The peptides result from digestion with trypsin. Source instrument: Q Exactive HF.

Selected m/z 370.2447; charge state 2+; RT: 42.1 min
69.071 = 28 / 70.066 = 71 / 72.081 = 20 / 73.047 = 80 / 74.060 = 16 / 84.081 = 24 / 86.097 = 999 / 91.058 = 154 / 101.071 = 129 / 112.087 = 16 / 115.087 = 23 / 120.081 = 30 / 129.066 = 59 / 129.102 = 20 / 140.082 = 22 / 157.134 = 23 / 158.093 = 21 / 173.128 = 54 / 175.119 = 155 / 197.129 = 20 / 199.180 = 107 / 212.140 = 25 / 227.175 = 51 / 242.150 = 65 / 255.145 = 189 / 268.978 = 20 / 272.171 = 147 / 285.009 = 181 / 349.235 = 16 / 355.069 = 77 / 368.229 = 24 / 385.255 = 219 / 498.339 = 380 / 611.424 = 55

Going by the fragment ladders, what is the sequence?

With a charge of 2+, the precursor at m/z 370.2447 amounts to 738.475 Da as a neutral molecule.

Here is the y series, read from the C-terminus and starting from water plus a proton (19.018):
y1 175.119: +156.101 = R
y2 272.171: +97.052 = P
y3 385.255: +113.084 = L/I
y4 498.339: +113.084 = L/I
y5 611.424: +113.085 = L/I
Between the last y ion and the whole peptide (MH+): 128.06 = maybe Q, or A + G; order not shown

For the b series, read from the N-terminus and start from a proton (1.007):
b ion 129.066: +128.059 = maybe Q, or A + G; order not shown
b ion 242.150: +113.084 = L/I

Sequence with mass gaps: [gap 128.059]LLLPR. Mass does not tell L from I, so L stands for either.

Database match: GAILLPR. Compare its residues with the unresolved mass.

128.059 Da is GA, whose residues add up to 128.059.
Its calculated mass is 738.475 Da, and the precursor gives 738.475.

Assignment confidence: very strong
Fragment annotation: {"Imm-P": 70.07, "Imm-L/I": 86.10, "a2": 101.07, "Imm-R-NH3": 112.09, "b2": 129.07, "y1-NH3": 158.09, "y1": 175.12, "internal IL-CO": 199.18, "internal IL": 227.18, "b3": 242.15, "y2-NH3": 255.15, "y2": 272.17, "y3-NH3": 368.23, "y3": 385.26, "y4": 498.34, "y5": 611.42}